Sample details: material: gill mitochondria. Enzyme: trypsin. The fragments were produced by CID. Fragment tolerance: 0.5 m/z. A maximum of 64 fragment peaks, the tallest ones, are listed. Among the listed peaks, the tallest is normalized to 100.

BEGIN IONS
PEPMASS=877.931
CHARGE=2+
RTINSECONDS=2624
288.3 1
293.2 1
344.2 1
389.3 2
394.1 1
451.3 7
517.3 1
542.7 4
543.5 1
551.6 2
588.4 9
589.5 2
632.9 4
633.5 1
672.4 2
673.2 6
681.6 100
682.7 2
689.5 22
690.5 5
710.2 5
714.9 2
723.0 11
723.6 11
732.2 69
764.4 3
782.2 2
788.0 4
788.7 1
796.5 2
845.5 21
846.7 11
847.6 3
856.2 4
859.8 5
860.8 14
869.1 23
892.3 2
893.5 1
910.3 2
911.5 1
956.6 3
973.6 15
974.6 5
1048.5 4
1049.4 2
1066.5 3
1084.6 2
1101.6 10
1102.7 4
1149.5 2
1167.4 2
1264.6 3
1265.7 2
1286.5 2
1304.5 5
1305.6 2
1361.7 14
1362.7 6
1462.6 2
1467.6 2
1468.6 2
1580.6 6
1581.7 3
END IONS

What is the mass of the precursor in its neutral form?
The neutral mass is 1753.847 Da, from (m/z − 1.00728) × 2.

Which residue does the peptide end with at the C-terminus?
Arginine, symbol R.

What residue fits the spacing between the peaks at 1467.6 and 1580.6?
The observed gap, 113.0, agrees with the residue mass of leucine or isoleucine (L/I), 113.1.

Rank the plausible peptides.
YETPYQQGVTHYLR (99%)

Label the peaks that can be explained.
{"y11++": 681.6, "y12++": 732.2, "precursor-H2O++": 869.1, "y5": 689.5, "y7": 845.5, "y8": 973.6, "y11": 1361.7, "y12-H2O++": 723.0, "y9": 1101.6, "y4": 588.4, "y3": 451.3, "y11 M+1": 1362.7, "b13": 1580.6, "y5 M+1": 690.5, "y8 M+1": 974.6, "b11": 1304.5, "y10++": 632.9, "b9-H2O": 1048.5, "y9 M+1": 1102.7, "b6-H2O": 764.4, "b9": 1066.5, "y10": 1264.6, "b13 M+1": 1581.7, "y8-NH3": 956.6, "b12": 1467.6, "b11-H2O": 1286.5, "b6": 782.2, "b7": 910.3, "b7-H2O": 892.3, "y9++": 551.6, "b11 M+1": 1305.6, "y9-NH3": 1084.6, "y4 M+1": 589.5, "y10 M+1": 1265.7, "b12 M+1": 1468.6, "b10-H2O": 1149.5, "y2": 288.3, "b3": 394.1}

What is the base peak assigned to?
Peak m/z 681.6 -> y11++: the last 11 residues (PYQQGVTHYLR), charge 2+.